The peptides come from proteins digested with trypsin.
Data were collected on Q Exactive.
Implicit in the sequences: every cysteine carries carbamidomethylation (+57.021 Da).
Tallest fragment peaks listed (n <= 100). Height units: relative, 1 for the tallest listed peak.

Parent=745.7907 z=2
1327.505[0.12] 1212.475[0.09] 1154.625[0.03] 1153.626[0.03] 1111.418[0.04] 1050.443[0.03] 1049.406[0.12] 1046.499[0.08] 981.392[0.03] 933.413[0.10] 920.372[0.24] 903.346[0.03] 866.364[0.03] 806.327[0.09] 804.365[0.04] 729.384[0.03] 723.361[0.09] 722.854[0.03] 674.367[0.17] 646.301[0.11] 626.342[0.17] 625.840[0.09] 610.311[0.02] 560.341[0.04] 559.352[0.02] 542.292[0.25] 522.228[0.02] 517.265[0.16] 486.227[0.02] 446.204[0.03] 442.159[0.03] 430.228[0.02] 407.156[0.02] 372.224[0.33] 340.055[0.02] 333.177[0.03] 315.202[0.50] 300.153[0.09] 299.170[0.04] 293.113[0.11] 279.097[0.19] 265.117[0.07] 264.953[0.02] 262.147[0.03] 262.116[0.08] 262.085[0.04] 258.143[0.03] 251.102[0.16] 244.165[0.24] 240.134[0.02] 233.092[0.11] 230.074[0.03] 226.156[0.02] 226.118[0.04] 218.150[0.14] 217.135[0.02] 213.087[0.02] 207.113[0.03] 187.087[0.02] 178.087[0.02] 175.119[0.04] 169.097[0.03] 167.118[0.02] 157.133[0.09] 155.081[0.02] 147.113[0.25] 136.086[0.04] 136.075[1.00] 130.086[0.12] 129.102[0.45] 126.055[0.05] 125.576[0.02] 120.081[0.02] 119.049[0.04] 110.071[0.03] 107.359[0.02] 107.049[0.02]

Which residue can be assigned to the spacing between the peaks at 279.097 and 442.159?
The spacing comes out at 163.062. That corresponds to tyrosine (Y), residue mass 163.063.

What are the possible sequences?
YDYENCESDPAK, probability 99%

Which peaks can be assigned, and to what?
y_1-H2O (129.102) | y_1-NH3 (130.086) | imm(Y) (136.075) | y_1 (147.113) | int(PA) (169.097) | int(DP) (213.087) | y_2 (218.150) | a_2 (251.102) | int(YE-CO) (265.117) | b_2 (279.097) | int(YE) (293.113) | y_3 (315.202) | int(YEN) (407.156) | y_4 (430.228) | b_3 (442.159) | y_5 (517.265) | y_6 (646.301) | y_7 (806.327) | y_8-NH3 (903.346) | y_8 (920.372) | y_9 (1049.406) | y_10 (1212.475) | y_11 (1327.505)

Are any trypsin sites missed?
There are none.

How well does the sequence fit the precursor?
Since the calculated m/z is 745.7906, the error works out to +0.1 ppm.

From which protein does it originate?
phosphoglucomutase (alpha-D-glucose-1,6-bisphosphate-dependent) (MEDL_30692, A0A8S3S8I1), residues 431 to 442.

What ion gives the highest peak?
The ion observed at m/z 136.075 is imm(Y). It represents the immonium ion of tyrosine.